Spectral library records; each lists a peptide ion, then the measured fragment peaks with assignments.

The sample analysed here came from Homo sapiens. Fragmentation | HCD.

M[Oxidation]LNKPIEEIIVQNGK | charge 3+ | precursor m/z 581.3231
- 111.166 | 3
- 129.103 | 17 y_1-H2O+
- 130.087 | 3 y_1-NH3+
- 169.134 | 13
- 183.150 | 14
- 185.166 | 10
- 197.129 | 9 b_2-CH4SO+
- 199.182 | 5
- 204.135 | 9 y_2+
- 209.092 | 4
- 215.139 | 4
- 226.119 | 10
- 228.135 | 11 int LN
- 233.133 | 29 a_2+
- 241.083 | 4 int EE-H2O
- 243.111 | 3 int QN
- 243.138 | 3
- 259.093 | 5 int EE
- 261.128 | 16 b_2+
- 272.173 | 5
- 273.157 | 3 y_5++
- 283.140 | 8
- 301.152 | 13 y_3-NH3+
- 311.208 | 5
- 318.178 | 37 y_3+
- 340.188 | 9 int PIE
- 342.178 | 3 int VQN
- 343.208 | 9
- 375.171 | 8 b_3+
- 407.729 | 3
- 410.216 | 3
- 411.200 | 12
- 412.184 | 10
- 421.726 | 8 b_7++
- 428.226 | 20 y_4-H2O+
- 429.211 | 36 y_4-NH3+
- 444.664 | 5
- 446.238 | 28 y_4+
- 454.247 | 4
- 469.232 | 10 int PIEE
- 486.248 | 15 b_8++
- 503.267 | 4 b_4+
- 528.280 | 5 y_5-NH3+
- 545.306 | 100 y_5+
- 550.296 | 8
- 597.324 | 4
- 600.320 | 3 b_5+
- 614.297 | 9
- 641.372 | 5
- 649.407 | 4 b_6-CH4SO+
- 658.391 | 85 y_6+
- 710.409 | 3
- 711.368 | 12
- 713.405 | 12 b_6+
- 771.474 | 19 y_7+
- 778.451 | 5 b_7-CH4SO+
- 824.464 | 4
- 842.449 | 9 b_7+
- 881.112 | 3
- 900.515 | 13 y_8+
- 907.492 | 11 b_8-CH4SO+
- 971.490 | 46 b_8+
- 1084.572 | 4 b_9+
- 1239.684 | 4
Confidence: very strong, 99%

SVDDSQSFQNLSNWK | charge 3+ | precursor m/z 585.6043
- 120.073 | 3
- 120.081 | 59 Imm-F
- 145.032 | 2
- 147.113 | 3 y_1+
- 159.093 | 2 Imm-W
- 159.113 | 56 a_2+
- 187.108 | 28 b_2+
- 231.062 | 3 int DD
- 233.165 | 62
- 261.160 | 35
- 276.134 | 3 int FQ
- 284.010 | 3
- 300.083 | 3
- 333.192 | 10 y_2+
- 350.983 | 25
- 352.980 | 2
- 363.188 | 4
- 376.188 | 9
- 391.466 | 2
- 404.502 | 4
- 424.674 | 3
- 428.142 | 3
- 433.210 | 3
- 436.225 | 3 y_7-H2O++
- 446.150 | 2 int DDSQ
- 447.236 | 7 y_3+
- 454.976 | 4
- 462.259 | 3
- 464.968 | 2
- 468.980 | 2
- 496.993 | 11
- 504.193 | 4 b_5+
- 507.973 | 3
- 510.250 | 2 y_8-NH3++
- 518.293 | 2
- 518.763 | 3 y_8++
- 525.964 | 3
- 526.958 | 10
- 533.188 | 4
- 534.269 | 42 y_4+
- 614.245 | 3 b_6-H2O+
- 625.319 | 25
- 632.255 | 5 b_6+
- 647.353 | 23 y_5+
- 701.273 | 17 b_7-H2O+
- 702.268 | 8 b_7-NH3+
- 719.288 | 10 b_7+
- 738.408 | 3
- 744.375 | 7 y_6-NH3+
- 761.396 | 40 y_6+
- 767.830 | 3
- 775.852 | 3 y_13-H2O++
- 776.343 | 10 y_13-NH3++
- 795.428 | 22
- 808.300 | 3
- 872.423 | 15 y_7-NH3+
- 889.451 | 20 y_7+
- 910.453 | 100
- 995.414 | 3
- 1023.536 | 10
- 1035.437 | 4
- 1036.506 | 3
- 1106.526 | 3 y_9-NH3+
- 1123.555 | 11 y_9+
Confidence: very strong, 99%

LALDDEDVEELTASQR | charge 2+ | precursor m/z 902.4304
- 157.133 | 13 a_2+
- 175.119 | 41 y_1+
- 185.128 | 42 b_2+
- 197.127 | 8
- 212.102 | 8
- 232.239 | 8
- 242.149 | 10
- 244.139 | 10
- 245.074 | 8
- 253.129 | 9
- 282.144 | 9
- 298.213 | 9 b_3+
- 341.217 | 9
- 344.144 | 9 int LDD
- 345.223 | 19
- 369.218 | 9
- 374.137 | 10
- 383.194 | 12
- 390.208 | 34 y_3+
- 413.241 | 11 b_4+
- 415.181 | 10 int ALDD
- 454.190 | 59
- 461.247 | 18 y_4+
- 528.267 | 8 b_5+
- 536.218 | 18
- 538.218 | 9
- 562.292 | 45 y_5+
- 583.335 | 11
- 585.328 | 11
- 586.364 | 14
- 617.257 | 15
- 675.376 | 15 y_6+
- 682.342 | 10
- 697.399 | 9
- 702.864 | 34
- 759.409 | 14
- 759.909 | 52
- 760.400 | 19
- 778.380 | 19
- 804.423 | 40 y_7+
- 846.390 | 11
- 861.877 | 14
- 865.478 | 18
- 866.443 | 11
- 866.932 | 36
- 867.754 | 10
- 871.414 | 17 b_8+
- 872.487 | 36
- 883.477 | 11
- 893.429 | 11 prec-H2O++
- 894.441 | 32
- 933.460 | 79 y_8+
- 989.466 | 13
- 1032.521 | 36 y_9+
- 1075.586 | 100
- 1114.518 | 13
- 1138.577 | 14
- 1147.553 | 43 y_10+
- 1276.607 | 15 y_11+
- 1277.583 | 14
- 1383.695 | 16
- 1391.626 | 18 y_12+
- 1392.635 | 32
- 1506.645 | 36 y_13+
Confidence: very strong, 99%

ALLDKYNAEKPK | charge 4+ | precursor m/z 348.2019
- 110.072 | 8
- 120.082 | 23
- 129.103 | 71 y_1-H2O+
- 136.077 | 39 Imm-Y
- 143.119 | 27
- 147.114 | 6 y_1+
- 157.135 | 79 a_2+
- 171.114 | 6
- 175.120 | 18
- 185.130 | 15 b_2+
- 191.119 | 5
- 199.182 | 16
- 201.124 | 7
- 207.114 | 8
- 209.093 | 9
- 213.088 | 5
- 226.121 | 22
- 226.157 | 11 y_2-H2O+
- 233.166 | 11
- 240.136 | 5
- 244.131 | 14 int DK
- 244.167 | 38 y_2+
- 256.005 | 7
- 261.161 | 16
- 264.981 | 8
- 274.015 | 6
- 284.011 | 100
- 293.654 | 6
- 306.992 | 31
- 307.978 | 6
- 312.180 | 8
- 313.026 | 17
- 315.131 | 6 int NAE
- 332.199 | 10
- 341.896 | 9
- 344.178 | 13
- 364.863 | 6 y_9+++
- 372.262 | 14 y_3+
- 389.184 | 7
- 401.692 | 15
- 402.250 | 8
- 402.558 | 14 y_10+++
- 406.896 | 11
- 407.189 | 7
- 425.227 | 6 y_7++
- 441.214 | 7
- 449.241 | 12
- 450.218 | 27
- 478.198 | 7 int YNAE
- 480.272 | 6 y_8-H2O++
- 480.768 | 8 y_8-NH3++
- 489.278 | 26 y_8++
- 501.309 | 16 y_4+
- 503.803 | 22
- 531.752 | 6
- 537.785 | 13 y_9-H2O++
- 538.282 | 19 y_9-NH3++
- 546.792 | 74 y_9++
- 561.315 | 22
- 572.345 | 15 y_5+
- 603.335 | 21 y_10++
- 686.386 | 22 y_6+
- 832.416 | 8
- 849.448 | 40 y_7+
Confidence: very strong, 99%